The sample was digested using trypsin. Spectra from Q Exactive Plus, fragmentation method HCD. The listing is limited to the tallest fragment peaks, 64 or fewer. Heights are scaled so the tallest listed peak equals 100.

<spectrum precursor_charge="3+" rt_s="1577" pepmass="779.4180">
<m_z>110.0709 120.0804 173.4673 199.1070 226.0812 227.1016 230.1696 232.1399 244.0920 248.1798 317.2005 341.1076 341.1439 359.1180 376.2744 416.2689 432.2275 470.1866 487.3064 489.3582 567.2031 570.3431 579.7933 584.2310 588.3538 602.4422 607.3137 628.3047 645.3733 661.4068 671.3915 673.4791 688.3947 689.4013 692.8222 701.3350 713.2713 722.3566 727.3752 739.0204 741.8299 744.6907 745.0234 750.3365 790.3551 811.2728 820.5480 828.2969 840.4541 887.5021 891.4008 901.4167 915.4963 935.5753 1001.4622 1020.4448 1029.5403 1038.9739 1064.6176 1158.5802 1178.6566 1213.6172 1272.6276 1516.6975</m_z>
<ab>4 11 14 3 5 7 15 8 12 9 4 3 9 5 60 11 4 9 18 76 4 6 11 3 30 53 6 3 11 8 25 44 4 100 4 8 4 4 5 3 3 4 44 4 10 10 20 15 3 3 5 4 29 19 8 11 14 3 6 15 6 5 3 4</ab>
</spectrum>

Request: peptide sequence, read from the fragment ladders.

The precursor ion (m/z 779.4180, charge 3+) has a neutral mass of 2335.232 Da.

The y-ion series, read from the C-terminus, with a start of 19.018 (water plus a proton):
y1 376.2744: +357.2566 = K(+229.16)
y2 489.3582: +113.0838 = L/I
y3 602.4422: +113.0840 = L/I
y4 673.4791: +71.0369 = A
y5 820.5480: +147.0689 = F
y6 935.5753: +115.0273 = D
y7 1064.6176: +129.0423 = E
y8 1178.6566: +114.0390 = N
From the final y ion to the whole peptide (MH+): 1157.58 = an unassigned stretch

b ions read from the N-terminal end; the starting point is a proton (1.007):
b1 317.2005: +316.1932 = S with the terminal +229.16
b2 416.2689: +99.0684 = V
b3 487.3064: +71.0375 = A
b4 588.3538: +101.0474 = T
b5 689.4013: +101.0475 = T
b7 915.4963: +226.0950 = tentatively E + P, order unknown
b8 1029.5403: +114.0440 = N
b9 1158.5802: +129.0399 = E
b10 1272.6276: +114.0474 = N
b12 1516.6975: +244.0699 = tentatively D + E, or M(+15.99) + P, order unknown

Combined: (tmt)-SVATT[gap 226.0950]NENEDFALLK(tmt). These steps give only the mass of each gap. Leu and Ile weigh the same, so both are written L.

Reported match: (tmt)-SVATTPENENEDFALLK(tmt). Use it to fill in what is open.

Gap 226.0950 -> PE (226.095)
Peptide mass: 2335.231 Da (calculated).

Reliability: confident, 99%
Assigned peaks:
  376.2744 y1
  489.3582 y2
  602.4422 y3
  673.4791 y4
  820.5480 y5
  935.5753 y6
  1064.6176 y7
  1178.6566 y8
  317.2005 b1
  416.2689 b2
  487.3064 b3
  588.3538 b4
  689.4013 b5
  915.4963 b7
  1029.5403 b8
  1158.5802 b9
  1272.6276 b10
  1516.6975 b12
  570.3431 b4-H2O
  671.3915 b5-H2O
  661.4068 a5
  887.5021 a7
  199.1070 int TP
  226.0812 int EN-H2O
  227.1016 int PE
  244.0920 int EN
  341.1076 int NED-H2O
  341.1439 int PEN
  359.1180 int NED
  470.1866 int PENE
  584.2310 int PENEN
  713.2713 int PENENE
  120.0804 Imm-F
  230.1696 whole tag